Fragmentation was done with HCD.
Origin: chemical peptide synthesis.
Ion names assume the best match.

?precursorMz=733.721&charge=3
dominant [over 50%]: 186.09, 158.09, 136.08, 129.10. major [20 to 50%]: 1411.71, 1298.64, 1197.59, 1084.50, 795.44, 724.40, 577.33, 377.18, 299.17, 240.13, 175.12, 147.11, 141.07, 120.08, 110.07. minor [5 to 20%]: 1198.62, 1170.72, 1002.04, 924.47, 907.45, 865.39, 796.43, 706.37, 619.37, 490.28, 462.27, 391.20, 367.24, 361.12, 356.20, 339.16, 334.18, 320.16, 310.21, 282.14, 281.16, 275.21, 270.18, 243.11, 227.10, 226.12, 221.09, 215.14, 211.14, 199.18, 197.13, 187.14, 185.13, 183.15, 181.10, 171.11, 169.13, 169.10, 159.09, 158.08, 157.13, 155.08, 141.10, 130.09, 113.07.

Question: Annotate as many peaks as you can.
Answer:
m/z 120.08: imm. F
m/z 129.10: y1-H2O
m/z 130.09: y1-NH3
m/z 136.08: imm. Y
m/z 147.11: y1
m/z 157.13: int(AI-CO)
m/z 158.09: a2
m/z 171.11: int(IG)
m/z 185.13: int(AI)
m/z 186.09: b2
m/z 187.14: int(LT-CO)
m/z 197.13: int(LT-H2O)
m/z 215.14: int(LT)
m/z 221.09: int(YG)
m/z 270.18: int(IGV)
m/z 275.21: y2
m/z 281.16: b3-H2O
m/z 282.14: b3-NH3
m/z 299.17: b3
m/z 320.16: int(GVY)
m/z 334.18: int(YGI)
m/z 339.16: b4-NH3
m/z 356.20: b4
m/z 361.12: int(C(cam)EA)
m/z 377.18: int(GVYG)
m/z 577.33: y5
m/z 706.37: y12^2+
m/z 724.40: y6
m/z 795.44: y7
m/z 907.45: y8-NH3
m/z 924.47: y8
m/z 1084.50: y9
m/z 1197.59: y10
m/z 1298.64: y11
m/z 1411.71: y12

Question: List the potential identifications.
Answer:
#1 NAIGVYGILTLC(cam)EAFSSQKK (0.99)